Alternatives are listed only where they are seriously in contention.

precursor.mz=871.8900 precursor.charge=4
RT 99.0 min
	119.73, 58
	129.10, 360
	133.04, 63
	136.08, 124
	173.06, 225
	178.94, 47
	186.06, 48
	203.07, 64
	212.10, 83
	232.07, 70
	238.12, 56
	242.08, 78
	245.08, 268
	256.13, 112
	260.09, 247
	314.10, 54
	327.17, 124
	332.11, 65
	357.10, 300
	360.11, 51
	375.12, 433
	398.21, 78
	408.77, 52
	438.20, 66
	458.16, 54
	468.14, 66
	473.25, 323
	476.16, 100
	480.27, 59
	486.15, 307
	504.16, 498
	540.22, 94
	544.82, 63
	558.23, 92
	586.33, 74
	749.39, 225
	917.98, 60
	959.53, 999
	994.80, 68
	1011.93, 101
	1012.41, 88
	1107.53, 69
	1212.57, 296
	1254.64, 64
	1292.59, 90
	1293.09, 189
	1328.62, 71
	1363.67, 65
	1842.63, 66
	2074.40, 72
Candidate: DGSDEPGTAAC(cam)PN(deam)GSFHC(cam)TNTGYKPLYIPSNR
Match probability: 75%
Alternative assignments: DGSDEPGTAAC(cam)PNGSFHC(cam)TN(deam)TGYKPLYIPSNR (prob. 15%)
Taxon: Homo sapiens | Precursor neutral mass: 3483.531 Da
Marked peaks, assuming the first: 133.04 is imm. C(cam), 136.08 is imm. Y, 173.06 is b2, 203.07 is int(SD), 232.07 is int(AC(cam)), 238.12 is int(PGT-H2O), 242.08 is b3-H2O, 245.08 is int(DE), 256.13 is int(PGT), 260.09 is b3, 314.10 is int(SDE-H2O), 327.17 is int(PGTA), 332.11 is int(SDE), 357.10 is b4-H2O, 375.12 is b4, 473.25 is y4, 476.16 is a5, 480.27 is y8++, 486.15 is b5-H2O, 504.16 is b5, 558.23 is int(PGTAAC(cam)), 586.33 is y5, 749.39 is y6, 959.53 is y8, 1212.57 is y21++, 1292.59 is y22++, 1293.09 is y22++ M+1

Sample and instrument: The sample comes from Homo sapiens. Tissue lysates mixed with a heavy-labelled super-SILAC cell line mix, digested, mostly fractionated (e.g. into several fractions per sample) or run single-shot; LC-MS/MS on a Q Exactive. Protein cleavage by trypsin. The data were collected using HCD fragmentation.